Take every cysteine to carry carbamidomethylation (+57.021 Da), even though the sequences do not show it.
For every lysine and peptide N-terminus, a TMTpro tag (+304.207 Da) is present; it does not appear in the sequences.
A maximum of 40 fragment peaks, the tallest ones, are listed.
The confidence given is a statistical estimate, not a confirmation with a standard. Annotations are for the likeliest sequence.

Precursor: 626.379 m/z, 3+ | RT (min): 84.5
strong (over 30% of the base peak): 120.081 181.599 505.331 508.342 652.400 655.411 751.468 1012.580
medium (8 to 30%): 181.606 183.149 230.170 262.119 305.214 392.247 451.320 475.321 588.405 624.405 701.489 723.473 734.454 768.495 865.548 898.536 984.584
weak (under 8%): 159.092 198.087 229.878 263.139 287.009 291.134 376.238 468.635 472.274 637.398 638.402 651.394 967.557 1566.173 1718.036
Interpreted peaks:
y1	451.320
y2	508.342
y3	655.411
y4	768.495
y5	865.548
b1	392.247
b2	505.331
b3	652.400
b4	751.468
b5	898.536
b6	1012.580
y3-18	637.398
y4-17^2	376.238
a3	624.405
a4	723.473
a6	984.584
int. FN	262.119
Imm-F	120.081
tag ion	305.214
Sequence: SLFVFNPIFGK [0.99]
Modified residues: only the fixed ones | Calculated monoisotopic mass: 1876.1108 Da | Explained intensity: 73% | Bond coverage: 10 of 10 | Protein: ER membrane protein complex subunit 1 (Emc1, Q8C7X2) | Organism: Mus musculus | Precursor neutral mass: 1876.115 Da | Termini: one end was not made by the enzyme

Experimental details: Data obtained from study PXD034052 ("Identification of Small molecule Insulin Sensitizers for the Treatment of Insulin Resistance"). The sample analysed here came from Mus musculus. Sample conditions: multiplex: pooled TMTpro-16plex channels of mixed experimental conditions. Peptides were generated by digestion with trypsin. How were the spectra acquired? On Orbitrap Eclipse, using HCD.